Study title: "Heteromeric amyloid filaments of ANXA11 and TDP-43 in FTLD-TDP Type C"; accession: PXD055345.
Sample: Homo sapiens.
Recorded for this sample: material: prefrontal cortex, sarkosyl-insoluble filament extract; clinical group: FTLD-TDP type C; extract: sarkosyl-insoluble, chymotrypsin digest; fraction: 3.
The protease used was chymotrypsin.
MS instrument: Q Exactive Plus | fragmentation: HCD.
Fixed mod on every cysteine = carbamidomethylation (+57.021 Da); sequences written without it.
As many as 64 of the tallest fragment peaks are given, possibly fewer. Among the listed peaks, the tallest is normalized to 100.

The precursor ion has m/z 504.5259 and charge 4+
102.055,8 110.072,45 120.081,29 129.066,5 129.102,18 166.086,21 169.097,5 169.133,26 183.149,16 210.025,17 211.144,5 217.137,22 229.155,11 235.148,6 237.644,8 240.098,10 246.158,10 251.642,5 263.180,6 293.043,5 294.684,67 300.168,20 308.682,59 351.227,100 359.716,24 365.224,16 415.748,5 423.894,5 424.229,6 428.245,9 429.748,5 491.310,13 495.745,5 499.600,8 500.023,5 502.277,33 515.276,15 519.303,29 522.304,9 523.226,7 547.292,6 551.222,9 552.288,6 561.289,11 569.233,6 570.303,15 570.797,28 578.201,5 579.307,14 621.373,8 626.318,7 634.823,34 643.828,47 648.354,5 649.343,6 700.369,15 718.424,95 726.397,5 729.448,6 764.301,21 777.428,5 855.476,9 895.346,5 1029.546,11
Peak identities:
m/z 718.42: y6
m/z 308.68: b5++
m/z 643.83: y11++
m/z 110.07: immonium H
m/z 634.82: y11-H2O++
m/z 502.28: b4-NH3
m/z 519.30: b4
m/z 120.08: immonium F
m/z 570.80: y10-NH3++
m/z 359.72: y6++
m/z 166.09: y1
m/z 300.17: b5-NH3++
m/z 183.15: internal PI-CO
m/z 365.22: b6++
m/z 700.37: y12++
m/z 515.28: y9++
m/z 570.30: y10-H2O++
m/z 579.31: y10++
m/z 491.31: a4
m/z 1029.55: y9
m/z 428.25: y7++
m/z 855.48: y7
m/z 522.30: y4
m/z 102.06: immonium E
m/z 499.60: y13+++
m/z 621.37: y5
m/z 429.75: b7++
m/z 251.64: b4-NH3++
m/z 211.14: internal PI
m/z 500.02: prec-H2O++++
Proposed sequence: KRSFPIEQSSHPVRSIF
Match probability: 99%
Alternatives: nothing close
Chemical formula: C91H143N27O25
Share of listed intensity explained: 59%
Cleavages seen: 10 of 16
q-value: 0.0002
Source protein: WD repeat-containing protein 13 (WDR13, Q9H1Z4)
Organism: Homo sapiens
Neutral mass: 2014.074 Da